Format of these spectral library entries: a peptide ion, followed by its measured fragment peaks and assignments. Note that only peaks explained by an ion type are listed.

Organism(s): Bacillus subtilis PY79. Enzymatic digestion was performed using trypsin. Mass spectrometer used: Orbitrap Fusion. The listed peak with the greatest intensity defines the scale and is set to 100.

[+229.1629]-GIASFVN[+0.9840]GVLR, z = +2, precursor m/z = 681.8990
120.081 ... 31 (immonium F)
175.119 ... 39 (y1)
230.171 ... 100 (cleaved tag)
271.177 ... 12 (y2-NH3)
287.193 ... 15 (b1)
372.282 ... 15 (a2)
400.277 ... 12 (b2)
444.295 ... 77 (y4)
471.315 ... 13 (b3)
558.347 ... 19 (b4)
559.322 ... 15 (y5)
705.417 ... 22 (b5)
804.485 ... 6 (b6)
919.512 ... 19 (b7)
976.532 ... 6 (b8)
ID confidence: near certain

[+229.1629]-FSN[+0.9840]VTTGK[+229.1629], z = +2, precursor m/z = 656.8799
120.081 ... 4 (immonium F)
230.171 ... 92 (cleaved tag)
349.245 ... 17 (a1)
376.277 ... 19 (y1)
377.240 ... 19 (b1)
433.298 ... 16 (y2)
436.277 ... 5 (a2)
464.272 ... 13 (b2)
534.347 ... 16 (y3)
561.288 ... 4 (b3-H2O)
579.300 ... 100 (b3)
635.395 ... 27 (y4)
647.874 ... 3 (prec-H2O++)
678.368 ... 12 (b4)
734.463 ... 73 (y5)
779.410 ... 5 (b5)
849.491 ... 12 (y6)
880.472 ... 6 (b6)
936.523 ... 20 (y7)
ID confidence: near certain